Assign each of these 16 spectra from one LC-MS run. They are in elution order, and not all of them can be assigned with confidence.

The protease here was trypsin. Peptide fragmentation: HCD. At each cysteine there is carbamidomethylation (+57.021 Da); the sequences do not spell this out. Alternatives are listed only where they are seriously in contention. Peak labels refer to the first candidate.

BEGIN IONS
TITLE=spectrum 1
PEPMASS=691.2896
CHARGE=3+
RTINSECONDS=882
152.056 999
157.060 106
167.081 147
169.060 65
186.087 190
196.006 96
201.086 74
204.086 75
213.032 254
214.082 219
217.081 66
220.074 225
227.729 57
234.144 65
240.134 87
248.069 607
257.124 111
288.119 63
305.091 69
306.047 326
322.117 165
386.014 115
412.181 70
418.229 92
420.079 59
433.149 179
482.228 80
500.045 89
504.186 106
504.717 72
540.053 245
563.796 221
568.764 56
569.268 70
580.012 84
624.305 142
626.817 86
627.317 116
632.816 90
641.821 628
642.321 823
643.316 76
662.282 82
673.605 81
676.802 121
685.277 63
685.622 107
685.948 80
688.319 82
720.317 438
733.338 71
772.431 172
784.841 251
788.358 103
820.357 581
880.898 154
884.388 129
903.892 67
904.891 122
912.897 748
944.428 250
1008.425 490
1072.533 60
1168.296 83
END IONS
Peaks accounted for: 234.144 (y2), 482.228 (y4), 1008.425 (y9), 504.717 (y9++), 568.764 (y10++), 676.802 (y12++), 720.317 (y13++), 784.841 (y14++), 820.357 (y15++), 884.388 (y16++), 912.897 (y17++), 662.282 (y18+++), 248.069 (b2), 305.091 (b3), 433.149 (b4), 504.186 (b5), 418.229 (y4-CH4SO), 733.338 (y7-CH4SO), 944.428 (y9-CH4SO), 688.319 (y13-CH4SO++), 788.358 (y15-CH4SO++), 880.898 (y17-CH4SO++), 903.892 (y17-H2O++), 220.074 (a2), 685.277 (p-H2O+++), 257.124 (int(GQA)), 288.119 (int(AES)), 412.181 (int(PNAE)), 569.268 (y10++ 13C)
Putative IDs:
  SCGQAESSEKPNAEDM(ox)TSK (95%)
Theoretical neutral mass: 2070.8470 Da; Termini: one end was not made by the enzyme; Order not shown by the fragments: S8-E9, P11-D15, M16-T17, S18-K19

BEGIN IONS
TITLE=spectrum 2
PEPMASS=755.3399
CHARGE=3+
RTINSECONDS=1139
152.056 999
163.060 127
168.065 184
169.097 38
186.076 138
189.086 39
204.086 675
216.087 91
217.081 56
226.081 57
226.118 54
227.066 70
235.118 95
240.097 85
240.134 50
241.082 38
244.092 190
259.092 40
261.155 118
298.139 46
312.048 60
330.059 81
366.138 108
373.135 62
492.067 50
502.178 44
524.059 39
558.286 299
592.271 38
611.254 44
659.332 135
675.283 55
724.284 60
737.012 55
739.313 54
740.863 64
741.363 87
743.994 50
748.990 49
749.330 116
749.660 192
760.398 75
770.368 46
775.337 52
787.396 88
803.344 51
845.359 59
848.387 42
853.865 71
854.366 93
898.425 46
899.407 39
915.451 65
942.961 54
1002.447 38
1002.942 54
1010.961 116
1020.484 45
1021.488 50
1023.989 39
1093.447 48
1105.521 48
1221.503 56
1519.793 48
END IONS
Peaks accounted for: 261.155 (y2), 558.286 (y5), 659.332 (y6), 787.396 (y7), 915.451 (y8), 1010.961 (y17++), 244.092 (b2), 373.135 (b3), 502.178 (b4), 1093.447 (b9), 1221.503 (b10), 611.254 (b10++), 675.283 (b11++), 739.313 (b12++), 803.344 (b13++), 853.865 (b14++), 770.368 (y7-NH3), 898.425 (y8-NH3), 226.081 (b2-H2O), 227.066 (b2-NH3), 845.359 (b14-NH3++), 749.330 (p-H2O+++), 749.660 (p-NH3+++), 298.139 (int(PAE)), 592.271 (int(PHVEE)), 854.366 (b14++ 13C)
Putative IDs:
  DQEEPHVEEQQQQTPAENK (99%)
Theoretical neutral mass: 2262.9989 Da; Termini: one end was not made by the enzyme; Order not shown by the fragments: D1-Q2, P5-E9, P15-E17, N18-K19

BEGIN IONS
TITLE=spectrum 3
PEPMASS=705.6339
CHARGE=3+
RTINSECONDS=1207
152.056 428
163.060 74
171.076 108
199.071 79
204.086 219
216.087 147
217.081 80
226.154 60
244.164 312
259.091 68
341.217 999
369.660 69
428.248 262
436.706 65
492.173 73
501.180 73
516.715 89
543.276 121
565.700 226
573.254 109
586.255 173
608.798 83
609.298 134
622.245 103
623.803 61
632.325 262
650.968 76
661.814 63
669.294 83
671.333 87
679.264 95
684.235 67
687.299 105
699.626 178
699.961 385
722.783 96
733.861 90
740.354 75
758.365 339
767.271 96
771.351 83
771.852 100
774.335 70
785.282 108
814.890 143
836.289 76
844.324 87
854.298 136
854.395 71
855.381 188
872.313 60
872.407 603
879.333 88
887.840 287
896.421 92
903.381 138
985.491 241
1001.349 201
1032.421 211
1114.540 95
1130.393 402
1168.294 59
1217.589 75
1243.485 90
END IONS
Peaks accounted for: 244.164 (y2), 341.217 (y3), 428.248 (y4), 543.276 (y5), 671.333 (y6), 758.365 (y7), 872.407 (y8), 436.706 (y8++), 985.491 (y9), 1114.540 (y10), 684.235 (b6), 785.282 (b7), 872.313 (b8), 1001.349 (b9), 501.180 (b9++), 1130.393 (b10), 565.700 (b10++), 1243.485 (b11), 622.245 (b11++), 679.264 (b12++), 722.783 (b13++), 844.324 (b15++), 887.840 (b16++), 226.154 (y2-H2O), 740.354 (y7-H2O), 854.395 (y8-H2O), 855.381 (y8-NH3), 586.255 (b6-H3PO4), 687.299 (b7-H3PO4), 767.271 (b7-H2O), 774.335 (b8-H3PO4), 854.298 (b8-H2O), 903.381 (b9-H3PO4), 492.173 (b9-H2O++), 1032.421 (b10-H3PO4), 516.715 (b10-H3PO4++), 573.254 (b11-H3PO4++), 879.333 (b16-NH3++), 699.626 (p-H2O+++), 699.961 (p-NH3+++), 199.071 (int(DT-H2O)), 217.081 (int(DT)), 259.091 (int(EE))
Putative IDs:
  RSAS(ph)SDTSEELNSQDSPPK (40%)
  RSASS(ph)DTSEELNSQDSPPK (30%)
  RS(ph)ASSDTSEELNSQDSPPK (25%)

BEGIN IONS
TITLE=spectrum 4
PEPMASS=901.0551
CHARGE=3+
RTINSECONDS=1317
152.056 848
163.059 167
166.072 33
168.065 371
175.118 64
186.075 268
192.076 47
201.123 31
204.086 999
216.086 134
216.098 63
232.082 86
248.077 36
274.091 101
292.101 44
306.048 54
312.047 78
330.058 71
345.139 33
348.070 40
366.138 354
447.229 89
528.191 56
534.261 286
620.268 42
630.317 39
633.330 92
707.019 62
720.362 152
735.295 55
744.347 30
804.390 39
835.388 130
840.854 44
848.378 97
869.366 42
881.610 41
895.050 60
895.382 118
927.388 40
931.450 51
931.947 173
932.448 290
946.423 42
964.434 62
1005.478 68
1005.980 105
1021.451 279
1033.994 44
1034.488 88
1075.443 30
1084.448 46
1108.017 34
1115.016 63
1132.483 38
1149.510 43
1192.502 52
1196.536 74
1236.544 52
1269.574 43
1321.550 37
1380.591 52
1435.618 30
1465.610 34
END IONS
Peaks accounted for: 175.118 (y1), 447.229 (y4), 534.261 (y5), 633.330 (y6), 720.362 (y7), 835.388 (y8), 964.434 (y9), 1021.451 (y10), 1149.510 (y11), 1236.544 (y12), 1380.591 (y14), 927.388 (y18++), 620.268 (b6), 735.295 (b7), 848.378 (b8), 1192.502 (b11), 1321.550 (b12), 1465.610 (b14), 840.854 (b16++), 869.366 (b17++), 1084.448 (b21++), 946.423 (y9-H2O), 1132.483 (y11-NH3), 1075.443 (b21-H2O++), 895.050 (p-H2O+++), 895.382 (p-NH3+++), 345.139 (int(SQE))
Putative IDs:
  SKGTMDDISQEEGSSQGEDSVSGSQR (99%)
Theoretical neutral mass: 2700.1417 Da; Termini: one end was not made by the enzyme; Order not shown by the fragments: S1-D6, S9-E11, G13-S14, G23-Q25

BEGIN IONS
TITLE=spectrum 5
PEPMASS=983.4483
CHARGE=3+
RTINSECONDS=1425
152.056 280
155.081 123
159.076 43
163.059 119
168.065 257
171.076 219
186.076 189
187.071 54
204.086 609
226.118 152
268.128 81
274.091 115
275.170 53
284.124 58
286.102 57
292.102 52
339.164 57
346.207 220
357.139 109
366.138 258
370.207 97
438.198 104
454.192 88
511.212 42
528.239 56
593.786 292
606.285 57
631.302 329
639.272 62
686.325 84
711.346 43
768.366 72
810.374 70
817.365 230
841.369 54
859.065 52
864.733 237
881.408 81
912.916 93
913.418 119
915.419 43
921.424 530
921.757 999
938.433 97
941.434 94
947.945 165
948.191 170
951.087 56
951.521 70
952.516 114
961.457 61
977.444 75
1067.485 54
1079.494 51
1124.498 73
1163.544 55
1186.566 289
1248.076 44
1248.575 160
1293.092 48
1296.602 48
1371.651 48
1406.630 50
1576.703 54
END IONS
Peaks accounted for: 275.170 (y3), 346.207 (y4), 631.302 (y7), 817.365 (y9), 1186.566 (y13), 593.786 (y13++), 1371.651 (y15), 686.325 (y15++), 912.916 (y20++), 941.434 (y21++), 1248.076 (y28++), 1296.602 (y29++), 921.424 (y31+++), 187.071 (b2), 357.139 (b4), 454.192 (b5), 1067.485 (b12), 1124.498 (b13), 159.076 (a2), 977.444 (p-H2O+++), 226.118 (int(GPA)), 268.128 (int(P(ox)GP)), 286.102 (int(P(ox)GD)), 339.164 (int(P(ox)GPA)), 370.207 (int(P(ox)GAK)), 438.198 (int(P(ox)GPP(ox)G)), 511.212 (int(PP(ox)GADG)), 913.418 (y20++ 13C), 921.757 (y31+++ 13C)
Putative IDs:
  GEP(ox)GPP(ox)GPAGFAGPP(ox)GADGQP(ox)GAKGEP(ox)GDAGAK (35%)
  none of these (65%)

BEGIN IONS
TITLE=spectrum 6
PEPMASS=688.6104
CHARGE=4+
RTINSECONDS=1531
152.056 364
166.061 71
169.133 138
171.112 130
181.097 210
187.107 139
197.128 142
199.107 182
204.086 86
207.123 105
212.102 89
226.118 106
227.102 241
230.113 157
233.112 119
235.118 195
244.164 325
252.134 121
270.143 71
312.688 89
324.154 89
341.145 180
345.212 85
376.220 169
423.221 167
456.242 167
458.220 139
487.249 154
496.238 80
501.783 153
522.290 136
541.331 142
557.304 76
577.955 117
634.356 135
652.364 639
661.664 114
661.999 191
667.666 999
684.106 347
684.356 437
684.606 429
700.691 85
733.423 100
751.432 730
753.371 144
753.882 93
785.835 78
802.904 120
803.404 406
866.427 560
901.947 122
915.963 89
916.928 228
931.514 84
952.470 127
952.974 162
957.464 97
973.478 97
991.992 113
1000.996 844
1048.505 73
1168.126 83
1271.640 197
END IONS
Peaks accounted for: 244.164 (y2), 345.212 (y3), 541.331 (y5), 1271.640 (y12), 866.427 (y16++), 577.955 (y16+++), 901.947 (y17++), 952.470 (y18++), 1000.996 (y19++), 667.666 (y19+++), 700.691 (y20+++), 456.242 (b4), 652.364 (b6), 751.432 (b7), 376.220 (b7++), 991.992 (y19-H2O++), 634.356 (b6-H2O), 733.423 (b7-H2O), 931.514 (b9-H2O), 501.783 (b10-H2O++), 684.106 (p-H2O++++), 684.356 (p-NH3++++), 169.133 (int(PV-CO)), 171.112 (int(TP-CO)), 181.097 (int(TP-H2O)), 197.128 (int(PV)), 199.107 (int(TP)), 207.123 (int(PH-CO)), 226.118 (int(QP)), 227.102 (int(PE)), 235.118 (int(PH)), 252.134 (int(PTA-H2O)), 270.143 (int(PTA)), 324.154 (int(PEP)), 341.145 (int(DQP)), 423.221 (int(PEPV)), 496.238 (int(PTAPE)), 522.290 (int(PEPVV)), 684.606 (p-NH3++++ 13C), 952.974 (y18++ 13C)
Putative IDs:
  KTPEPVVPTAPEPHPTTSTDQPVTPK (90%)
Theoretical neutral mass: 2750.4127 Da; Termini: one end was not made by the enzyme; Order not shown by the fragments: K1-E4, P5-V6, P11-H14, P15-Q21, P22-V23, P25-K26

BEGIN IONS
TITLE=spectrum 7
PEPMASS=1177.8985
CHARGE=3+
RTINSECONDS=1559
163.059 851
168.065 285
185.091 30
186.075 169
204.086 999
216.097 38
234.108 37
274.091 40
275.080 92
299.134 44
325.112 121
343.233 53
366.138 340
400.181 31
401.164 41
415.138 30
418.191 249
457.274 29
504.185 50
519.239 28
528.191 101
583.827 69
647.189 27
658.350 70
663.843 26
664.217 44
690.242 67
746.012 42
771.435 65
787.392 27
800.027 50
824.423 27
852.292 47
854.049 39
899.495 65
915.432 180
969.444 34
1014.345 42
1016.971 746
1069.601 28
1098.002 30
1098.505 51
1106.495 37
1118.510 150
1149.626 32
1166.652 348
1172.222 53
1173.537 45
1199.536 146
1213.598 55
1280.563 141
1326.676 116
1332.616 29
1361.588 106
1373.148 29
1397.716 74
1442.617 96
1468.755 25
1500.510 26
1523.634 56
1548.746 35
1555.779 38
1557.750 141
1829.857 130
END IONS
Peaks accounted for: no assignments
Putative IDs: unknown

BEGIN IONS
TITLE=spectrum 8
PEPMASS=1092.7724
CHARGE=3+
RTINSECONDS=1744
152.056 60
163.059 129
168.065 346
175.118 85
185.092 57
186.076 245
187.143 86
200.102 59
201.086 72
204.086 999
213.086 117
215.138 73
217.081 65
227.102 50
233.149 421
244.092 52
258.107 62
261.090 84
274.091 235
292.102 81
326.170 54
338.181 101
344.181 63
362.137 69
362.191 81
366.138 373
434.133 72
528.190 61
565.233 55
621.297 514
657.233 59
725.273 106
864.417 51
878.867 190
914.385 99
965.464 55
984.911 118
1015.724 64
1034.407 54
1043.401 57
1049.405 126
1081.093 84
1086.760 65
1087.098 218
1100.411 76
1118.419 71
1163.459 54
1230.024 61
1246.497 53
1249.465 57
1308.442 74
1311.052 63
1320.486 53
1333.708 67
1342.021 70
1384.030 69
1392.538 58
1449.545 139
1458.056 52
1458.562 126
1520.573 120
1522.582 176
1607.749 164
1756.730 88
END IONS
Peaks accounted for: 233.149 (y2), 362.191 (y3), 1756.730 (y15), 878.867 (y15++), 914.385 (y16++), 200.102 (b2), 1118.419 (b10), 1249.465 (b11), 1320.486 (b12), 1449.545 (b13), 1520.573 (b14), 1342.021 (b24++), 1392.538 (b25++), 1458.056 (b26++), 1522.582 (b27++), 215.138 (y2-H2O), 344.181 (y3-H2O), 1100.411 (b10-H2O), 1384.030 (b25-NH3++), 1086.760 (p-H2O+++), 1087.098 (p-NH3+++), 362.137 (int(ETM)), 565.233 (int(PESNH)), 1458.562 (b26++ 13C)
Putative IDs:
  QASEQENEDSMAEAPESNHPEDQETMETI (90%)
Theoretical neutral mass: 3275.2990 Da; Termini: one end was not made by the enzyme; Order not shown by the fragments: Q1-A2, S3-S10, P15-E24, T28-I29

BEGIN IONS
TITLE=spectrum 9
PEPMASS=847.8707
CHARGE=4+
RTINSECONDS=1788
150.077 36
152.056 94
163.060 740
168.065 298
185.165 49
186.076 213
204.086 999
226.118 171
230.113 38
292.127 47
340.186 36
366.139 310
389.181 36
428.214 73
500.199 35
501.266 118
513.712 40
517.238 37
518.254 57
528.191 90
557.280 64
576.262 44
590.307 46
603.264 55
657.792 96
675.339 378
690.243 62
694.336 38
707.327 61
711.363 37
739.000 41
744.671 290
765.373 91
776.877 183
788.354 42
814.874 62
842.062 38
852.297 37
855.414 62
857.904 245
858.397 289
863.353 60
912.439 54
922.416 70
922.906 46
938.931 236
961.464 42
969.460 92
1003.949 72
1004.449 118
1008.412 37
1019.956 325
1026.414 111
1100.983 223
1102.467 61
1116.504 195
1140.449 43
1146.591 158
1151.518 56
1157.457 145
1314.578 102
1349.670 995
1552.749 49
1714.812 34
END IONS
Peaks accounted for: 557.280 (y5), 694.336 (y6), 765.373 (y7), 1151.518 (y11), 576.262 (y11++), 1314.578 (y12), 657.792 (y12++), 707.327 (y13++), 814.874 (y15++), 922.416 (y17++), 1003.949 (y18++), 1116.504 (y20++), 744.671 (y20+++), 788.354 (y21+++), 230.113 (b3), 863.353 (b9), 1026.414 (b10), 1157.457 (b11), 961.464 (y9-H2O), 1008.412 (b10-H2O), 389.181 (int(PQY)), 517.238 (int(PQYQ)), 1004.449 (y18++ 13C)
Putative IDs:
  TGAGDMTTQYMPQYQSSQVYGDVDAHSTHGR (90%)
Theoretical neutral mass: 3387.4521 Da; Termini: one end was not made by the enzyme; Order not shown by the fragments: T1-A3, G4-Q9, P12-Q13, Q15-S16, S17-Q18, G21-D24, S27-R31

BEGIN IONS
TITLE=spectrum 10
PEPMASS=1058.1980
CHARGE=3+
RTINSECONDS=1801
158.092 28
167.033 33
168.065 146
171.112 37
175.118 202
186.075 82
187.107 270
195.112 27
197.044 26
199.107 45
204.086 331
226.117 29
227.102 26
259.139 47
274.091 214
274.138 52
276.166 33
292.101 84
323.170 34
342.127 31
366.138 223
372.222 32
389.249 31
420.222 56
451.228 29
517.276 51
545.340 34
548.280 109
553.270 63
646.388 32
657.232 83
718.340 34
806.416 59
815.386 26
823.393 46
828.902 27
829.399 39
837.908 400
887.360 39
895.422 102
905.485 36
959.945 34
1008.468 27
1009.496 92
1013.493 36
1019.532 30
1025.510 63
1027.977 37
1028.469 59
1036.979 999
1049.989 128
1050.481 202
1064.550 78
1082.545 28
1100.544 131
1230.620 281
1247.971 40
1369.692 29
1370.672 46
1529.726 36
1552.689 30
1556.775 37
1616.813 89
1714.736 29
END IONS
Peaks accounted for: 187.107 (y2), 274.138 (y3), 718.340 (y7), 815.386 (y8), 1009.496 (y10), 1556.775 (y15), 553.270 (b5), 1100.544 (b10), 1616.813 (b15)
Putative IDs:
  APQQQPPPQQPPPPQPPPQQPPPPPSYSPA (90%)
Theoretical neutral mass: 3171.5778 Da; Termini: one end was not made by the enzyme; Order not shown by the fragments: A1-Q5, P6-Q10, P11-Q15, P16-Q20, P24-Y27, P29-A30

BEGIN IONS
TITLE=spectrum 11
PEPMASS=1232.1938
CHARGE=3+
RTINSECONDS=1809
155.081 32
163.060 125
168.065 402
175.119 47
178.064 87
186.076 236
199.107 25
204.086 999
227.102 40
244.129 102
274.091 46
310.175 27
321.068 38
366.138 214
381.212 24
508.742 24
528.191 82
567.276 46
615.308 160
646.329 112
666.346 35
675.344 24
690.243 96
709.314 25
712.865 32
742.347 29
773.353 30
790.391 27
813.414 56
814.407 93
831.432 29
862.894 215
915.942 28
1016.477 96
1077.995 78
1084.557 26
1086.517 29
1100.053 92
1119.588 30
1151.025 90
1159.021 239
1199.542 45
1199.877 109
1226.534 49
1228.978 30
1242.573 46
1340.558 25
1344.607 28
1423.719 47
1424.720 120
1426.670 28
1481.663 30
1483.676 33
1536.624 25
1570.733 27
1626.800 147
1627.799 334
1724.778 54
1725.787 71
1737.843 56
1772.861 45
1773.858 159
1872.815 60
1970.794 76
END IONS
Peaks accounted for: 244.129 (y2), 646.329 (y6), 1016.477 (y10), 508.742 (y10++), 1242.573 (y12), 1426.670 (y14), 1483.676 (y15), 742.347 (y15++), 1724.778 (y18), 862.894 (y18++), 675.344 (b5), 831.432 (b7), 1970.794 (b17), 227.102 (y2-NH3), 773.353 (y8-NH3), 814.407 (b7-NH3), 1086.517 (b10-H3PO4), 1344.607 (b12-H3PO4), 1872.815 (b17-H3PO4), 1199.542 (p-H3PO4+++), 1199.877 (p-H3PO4+++ 13C), 1725.787 (y18 13C)
Putative IDs:
  FRLEEGVAS(ph)DEEAEEAQPGSGPSPEPEGSPPAHPQ (90%)
Theoretical neutral mass: 3693.5744 Da; Termini: one end was not made by the enzyme; Order not shown by the fragments: F1-E5, G6-V7, A8-Q17, P18-S20, P22-S23, P24-E25, P26-S29, P30-H33, P34-Q35

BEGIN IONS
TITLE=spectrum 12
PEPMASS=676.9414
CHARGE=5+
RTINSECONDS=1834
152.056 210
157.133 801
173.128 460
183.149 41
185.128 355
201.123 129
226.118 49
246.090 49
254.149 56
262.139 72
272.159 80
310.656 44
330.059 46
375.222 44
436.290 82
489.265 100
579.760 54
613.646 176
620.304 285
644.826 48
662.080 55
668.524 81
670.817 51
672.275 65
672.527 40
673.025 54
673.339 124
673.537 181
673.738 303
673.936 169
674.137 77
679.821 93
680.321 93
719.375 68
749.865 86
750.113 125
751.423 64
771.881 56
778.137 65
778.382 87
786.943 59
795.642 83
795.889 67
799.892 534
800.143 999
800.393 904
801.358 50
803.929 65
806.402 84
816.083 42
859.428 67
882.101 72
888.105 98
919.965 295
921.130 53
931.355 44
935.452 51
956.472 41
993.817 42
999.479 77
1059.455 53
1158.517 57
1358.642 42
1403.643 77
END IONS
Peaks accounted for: 262.139 (y2), 375.222 (y3), 489.265 (y4), 620.304 (y5), 310.656 (y5++), 719.375 (y6), 806.402 (y7), 935.452 (y8), 1403.643 (y13), 919.965 (y17++), 613.646 (y17+++), 956.472 (y26+++), 999.479 (y27+++), 185.128 (b2), 272.159 (b3), 771.881 (b14++), 816.083 (b23+++), 888.105 (b25+++), 921.130 (b26+++), 254.149 (b3-H2O), 157.133 (a2), 673.339 (p-H2O^5), 673.537 (p-NH3^5), 436.290 (int(PPIK)), 673.738 (p-NH3^5 13C), 673.936 (p-NH3^5 13C2), 674.137 (p-NH3^5 13C3)
Putative IDs:
  ALSIEESCRPGDKVPPIKPNAGEESVMNLDK (90%)
Theoretical neutral mass: 3379.6752 Da; Termini: one end was not made by the enzyme; Order not shown by the fragments: A1-L2, E6-V14, P15-K18, P19-E23, D30-K31

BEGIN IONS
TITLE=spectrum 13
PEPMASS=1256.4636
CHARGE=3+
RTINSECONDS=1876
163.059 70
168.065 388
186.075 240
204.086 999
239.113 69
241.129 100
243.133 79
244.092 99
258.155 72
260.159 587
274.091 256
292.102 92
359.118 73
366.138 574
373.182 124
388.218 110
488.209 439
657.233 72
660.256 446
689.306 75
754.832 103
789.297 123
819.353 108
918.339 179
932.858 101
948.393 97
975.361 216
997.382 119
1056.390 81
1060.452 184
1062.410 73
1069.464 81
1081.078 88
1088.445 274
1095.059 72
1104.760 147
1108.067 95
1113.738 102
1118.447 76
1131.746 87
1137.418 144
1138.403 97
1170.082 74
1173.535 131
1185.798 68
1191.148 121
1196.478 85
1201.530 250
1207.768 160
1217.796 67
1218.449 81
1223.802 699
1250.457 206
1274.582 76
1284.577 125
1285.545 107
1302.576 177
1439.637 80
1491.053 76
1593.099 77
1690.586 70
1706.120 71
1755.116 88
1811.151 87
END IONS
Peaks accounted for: 260.159 (y2), 388.218 (y4), 689.306 (y7), 258.155 (b2), 373.182 (b3), 488.209 (b4), 660.256 (b6), 789.297 (b7), 918.339 (b8), 975.361 (b9), 1088.445 (b10), 1201.530 (b11), 1302.576 (b12), 1439.637 (b13), 932.858 (b16++), 997.382 (b17++), 1118.447 (b19++), 1690.586 (b28++), 1811.151 (b31++), 243.133 (y2-NH3), 241.129 (b2-NH3), 1284.577 (b12-H2O), 1285.545 (b12-NH3), 754.832 (b14-H3PO4++), 819.353 (b15-H3PO4++), 948.393 (b17-H3PO4++), 1069.464 (b19-H3PO4++), 1491.053 (b25-H3PO4++), 1060.452 (a10), 1173.535 (a11), 1274.582 (a12), 1223.802 (p-H3PO4+++), 1250.457 (p-H2O+++), 239.113 (int(TH)), 244.092 (int(QD)), 359.118 (int(ADDG))
Putative IDs:
  TRDDGDEEGLLTHS(ph)EEELEHS(ph)QDT(ph)DADDGALQ (99%)
Theoretical neutral mass: 3766.3718 Da; Order not shown by the fragments: T1-R2, G5-D6, S14-E16, L18-E19, H20-D25, A26-D28, G29-A30

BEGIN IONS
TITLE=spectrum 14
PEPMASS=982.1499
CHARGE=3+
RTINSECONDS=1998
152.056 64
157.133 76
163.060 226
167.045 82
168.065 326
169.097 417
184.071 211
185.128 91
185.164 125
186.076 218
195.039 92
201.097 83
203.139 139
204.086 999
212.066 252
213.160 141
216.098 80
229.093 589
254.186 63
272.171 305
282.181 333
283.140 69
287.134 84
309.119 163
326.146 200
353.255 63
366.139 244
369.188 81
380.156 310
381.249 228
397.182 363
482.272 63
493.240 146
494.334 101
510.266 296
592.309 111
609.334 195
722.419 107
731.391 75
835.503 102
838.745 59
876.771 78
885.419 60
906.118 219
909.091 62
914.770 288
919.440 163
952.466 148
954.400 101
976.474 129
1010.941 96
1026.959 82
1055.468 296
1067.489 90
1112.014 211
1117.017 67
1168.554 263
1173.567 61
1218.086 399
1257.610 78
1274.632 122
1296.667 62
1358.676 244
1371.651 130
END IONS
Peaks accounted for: 203.139 (y2), 1026.959 (y19++), 1055.468 (y20++), 1112.014 (y21++), 1168.554 (y22++), 1218.086 (y23++), 1274.632 (y24++), 1358.676 (y26++), 906.118 (y26+++), 229.093 (b2), 326.146 (b3), 397.182 (b4), 510.266 (b5), 609.334 (b6), 722.419 (b7), 835.503 (b8), 1371.651 (b26++), 185.128 (y2-H2O), 212.066 (b2-NH3), 309.119 (b3-NH3), 380.156 (b4-NH3), 493.240 (b5-NH3), 592.309 (b6-NH3), 201.097 (a2), 369.188 (a4), 482.272 (a5), 976.474 (p-NH3+++), 169.097 (int(PA)), 185.164 (int(IV-CO)), 213.160 (int(IV)), 216.098 (int(SQ)), 282.181 (int(PAI)), 283.140 (int(NPA)), 287.134 (int(ASQ)), 381.249 (int(PAIV)), 494.334 (int(PAIVI))
Putative IDs:
  NNPAIVIIGNNGQIHYDHQNDGASQALA (90%)
Theoretical neutral mass: 2943.4223 Da; Termini: one end was not made by the enzyme; Order not shown by the fragments: N10-A26, L27-A28

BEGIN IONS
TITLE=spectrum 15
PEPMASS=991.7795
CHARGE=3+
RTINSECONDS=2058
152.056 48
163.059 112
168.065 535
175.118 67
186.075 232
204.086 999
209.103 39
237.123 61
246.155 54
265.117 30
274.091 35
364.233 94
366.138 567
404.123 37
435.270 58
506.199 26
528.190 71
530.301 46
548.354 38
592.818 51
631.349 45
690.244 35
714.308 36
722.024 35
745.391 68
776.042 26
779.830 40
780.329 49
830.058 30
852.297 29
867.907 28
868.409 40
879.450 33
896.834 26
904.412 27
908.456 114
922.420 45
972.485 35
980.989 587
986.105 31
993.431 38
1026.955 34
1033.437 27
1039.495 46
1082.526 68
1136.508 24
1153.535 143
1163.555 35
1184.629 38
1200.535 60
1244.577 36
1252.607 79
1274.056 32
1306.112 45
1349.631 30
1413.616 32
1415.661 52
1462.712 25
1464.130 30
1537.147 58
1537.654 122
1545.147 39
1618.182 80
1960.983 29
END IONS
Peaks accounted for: 175.118 (y1), 246.155 (y2), 530.301 (y5), 631.349 (y6), 745.391 (y7), 908.456 (y8), 1039.495 (y9), 1153.535 (y10), 1252.607 (y11), 1415.661 (y12), 265.117 (b2), 922.420 (b10), 1136.508 (y10-NH3), 904.412 (b10-H2O), 237.123 (a2), 986.105 (p-NH3+++)
Putative IDs:
  TYGQGSGTAVYNNNMYVNMYNTGNIAR (90%)
Theoretical neutral mass: 2972.3181 Da; Termini: one end was not made by the enzyme; Order not shown by the fragments: T1-Y2, G3-V10, Y11-M15, G23-I25

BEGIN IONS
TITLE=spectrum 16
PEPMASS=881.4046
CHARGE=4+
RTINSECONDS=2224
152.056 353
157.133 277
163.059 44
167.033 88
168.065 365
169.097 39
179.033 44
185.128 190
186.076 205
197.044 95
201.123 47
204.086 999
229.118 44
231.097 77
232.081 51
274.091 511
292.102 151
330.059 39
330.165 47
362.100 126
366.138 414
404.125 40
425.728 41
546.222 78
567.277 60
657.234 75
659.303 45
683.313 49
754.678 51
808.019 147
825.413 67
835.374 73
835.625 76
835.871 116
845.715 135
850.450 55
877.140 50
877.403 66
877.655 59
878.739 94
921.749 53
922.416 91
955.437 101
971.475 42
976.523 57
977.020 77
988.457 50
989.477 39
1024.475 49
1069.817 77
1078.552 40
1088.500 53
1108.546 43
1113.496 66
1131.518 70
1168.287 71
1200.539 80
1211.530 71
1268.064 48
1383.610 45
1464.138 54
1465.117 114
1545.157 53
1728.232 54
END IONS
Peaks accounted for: 850.450 (y8), 425.728 (y8++), 1108.546 (y12), 1131.518 (y27++), 754.678 (y27+++), 1211.530 (y28++), 808.019 (y28+++), 1268.064 (y29++), 845.715 (y29+++), 878.739 (y30+++), 921.749 (y31+++), 955.437 (y32+++), 1069.817 (y35+++), 1113.496 (y36+++), 835.374 (y36++++), 185.128 (b2), 546.222 (b5), 659.303 (b6), 988.457 (b9), 157.133 (a2), 877.140 (p-NH3++++), 330.165 (int(DLT)), 362.100 (int(MDD)), 835.625 (y36++++ 13C), 835.871 (y36++++ 13C2)
Putative IDs:
  AIMDDLTEVLCSGAGGVHSGGSGDGAGSGGPGAQNHVK (90%)
Theoretical neutral mass: 3521.5900 Da; Termini: one end was not made by the enzyme; Order not shown by the fragments: A1-I2, S12-A26, G27-G30, P31-K38